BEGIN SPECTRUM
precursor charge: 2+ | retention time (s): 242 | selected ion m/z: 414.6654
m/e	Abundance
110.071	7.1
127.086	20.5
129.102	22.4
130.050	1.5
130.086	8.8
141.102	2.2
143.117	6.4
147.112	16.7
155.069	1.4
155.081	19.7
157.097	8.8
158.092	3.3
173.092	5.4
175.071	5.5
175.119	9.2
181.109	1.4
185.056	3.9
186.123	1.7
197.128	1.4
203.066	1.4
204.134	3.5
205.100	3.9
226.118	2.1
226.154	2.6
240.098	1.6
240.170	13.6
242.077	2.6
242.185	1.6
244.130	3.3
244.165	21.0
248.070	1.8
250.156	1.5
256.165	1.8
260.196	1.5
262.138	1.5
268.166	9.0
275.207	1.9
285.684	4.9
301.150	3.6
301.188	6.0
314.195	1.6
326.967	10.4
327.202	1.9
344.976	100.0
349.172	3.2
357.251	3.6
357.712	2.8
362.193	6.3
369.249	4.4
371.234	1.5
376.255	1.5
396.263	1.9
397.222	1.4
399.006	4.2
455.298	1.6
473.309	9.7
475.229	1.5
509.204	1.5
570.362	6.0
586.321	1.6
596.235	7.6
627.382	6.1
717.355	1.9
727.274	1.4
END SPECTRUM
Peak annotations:
| m/z | ion |
|---|---|
| 147.112 | y1 +K |
| 262.138 | y2 +D |
| 349.172 | y3 +S |
| 509.204 | y4 +C(cam) |
| 596.235 | y5 +S |
| 727.274 | y6 +M |
| 129.102 | y1-H2O |
| 130.086 | y1-NH3 |
| 244.130 | y2-H2O |
| 205.100 | a2 |
Candidate sequences:
1. TMSC(cam)SDK (prob. 90%)
PTMs: carbamidomethylation on C4
Formula: C30H53N9O14S2
Calculated monoisotopic mass: 827.3153 Da
Bonds covered: 6 of 6
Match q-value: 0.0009
Observed mass: 827.316 Da
Order not shown by the fragments: none

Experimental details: organism=Homo sapiens. Proteolysis was carried out with trypsin. Fragmentation: HCD; instrument: Orbitrap Fusion Lumos.